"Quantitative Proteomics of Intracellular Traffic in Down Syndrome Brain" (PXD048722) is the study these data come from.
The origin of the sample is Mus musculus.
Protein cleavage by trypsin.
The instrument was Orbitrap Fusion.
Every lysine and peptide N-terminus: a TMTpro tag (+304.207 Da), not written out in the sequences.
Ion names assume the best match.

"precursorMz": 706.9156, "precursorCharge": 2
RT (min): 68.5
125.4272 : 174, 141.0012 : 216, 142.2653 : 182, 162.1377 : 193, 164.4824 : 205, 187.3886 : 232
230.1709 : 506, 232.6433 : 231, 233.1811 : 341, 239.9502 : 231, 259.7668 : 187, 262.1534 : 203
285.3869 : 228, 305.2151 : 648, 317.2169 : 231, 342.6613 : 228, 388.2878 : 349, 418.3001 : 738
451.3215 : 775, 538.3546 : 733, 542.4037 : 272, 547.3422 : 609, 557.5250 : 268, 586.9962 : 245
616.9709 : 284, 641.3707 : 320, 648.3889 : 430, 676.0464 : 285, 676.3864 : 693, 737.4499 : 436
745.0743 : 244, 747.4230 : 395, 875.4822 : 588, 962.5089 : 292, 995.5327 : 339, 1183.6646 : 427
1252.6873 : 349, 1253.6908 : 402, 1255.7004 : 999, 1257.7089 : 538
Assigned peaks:
451.3215: y1 +K
538.3546: y2 +S
737.4499: y4 +AQ
995.5327: y6 +EE
418.3001: b1 +L
547.3422: b2 +E
676.3864: b3 +E
747.4230: b4 +A
875.4822: b5 +Q
962.5089: b6 +S
648.3889: a3
305.2151: tag ion
Putative IDs:
1. LEEAQSK	99%
Matched intensity: 44%
Bonds covered: 6 of 6
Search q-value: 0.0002
Order not shown by the fragments: none